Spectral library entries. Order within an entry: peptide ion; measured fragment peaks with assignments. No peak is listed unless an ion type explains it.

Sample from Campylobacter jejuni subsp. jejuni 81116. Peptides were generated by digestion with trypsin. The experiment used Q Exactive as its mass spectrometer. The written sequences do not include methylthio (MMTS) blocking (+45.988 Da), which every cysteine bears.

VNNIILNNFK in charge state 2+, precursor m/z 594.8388
120.081 : 100 (immonium F); 214.119 : 47 (b2)
294.181 : 14 (y2); 328.161 : 35 (b3)
391.198 : 7 (y3-NH3); 408.224 : 14 (y3)
505.241 : 8 (y4-NH3); 522.266 : 25 (y4)
635.352 : 41 (y5); 748.436 : 40 (y6)
861.516 : 7 (y7)
Probability: 99%

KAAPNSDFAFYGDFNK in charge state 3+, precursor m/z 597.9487
120.081 : 100 (immonium F); 129.101 : 23 (y1-H2O)
136.076 : 36 (immonium Y); 261.154 : 10 (y2)
271.173 : 5 (b3); 336.119 : 6 (internal YGD)
408.225 : 8 (y3); 414.161 : 9 (internal PNSD)
523.253 : 2 (y4); 551.287 : 2 (b6-H2O)
561.230 : 3 (internal PNSDF); 580.271 : 22 (y5)
632.264 : 3 (internal PNSDFA); 684.331 : 21 (b7)
743.334 : 20 (y6); 803.405 : 3 (a8)
831.399 : 11 (b8); 874.443 : 3 (a9)
890.403 : 10 (y7); 902.435 : 12 (b9)
961.442 : 4 (y8); 1049.504 : 4 (b10)
Probability: 99%

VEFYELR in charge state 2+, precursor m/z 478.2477
102.055 : 23 (immonium E); 112.086 : 11 (immonium R-NH3)
120.081 : 66 (immonium F); 136.076 : 65 (immonium Y)
158.093 : 18 (y1-NH3); 175.119 : 59 (y1)
201.123 : 70 (a2); 271.176 : 23 (y2-NH3)
283.144 : 20 (internal FY-CO); 288.203 : 49 (y2)
311.139 : 10 (internal FY); 417.244 : 18 (y3)
440.180 : 8 (internal EFY); 580.309 : 36 (y4)
727.377 : 100 (y5); 838.405 : 9 (y6-H2O)
856.419 : 41 (y6)
Probability: 99%

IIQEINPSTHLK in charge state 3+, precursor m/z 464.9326
102.053 : 15 (immonium E); 110.072 : 100 (immonium H)
147.110 : 50 (y1); 260.196 : 9 (y2)
341.697 : 9 (y6++); 397.249 : 12 (y3)
484.276 : 6 (b4); 498.302 : 5 (y4)
574.804 : 5 (y10-H2O++); 682.388 : 30 (y6)
796.425 : 8 (y7)
Probability: 99%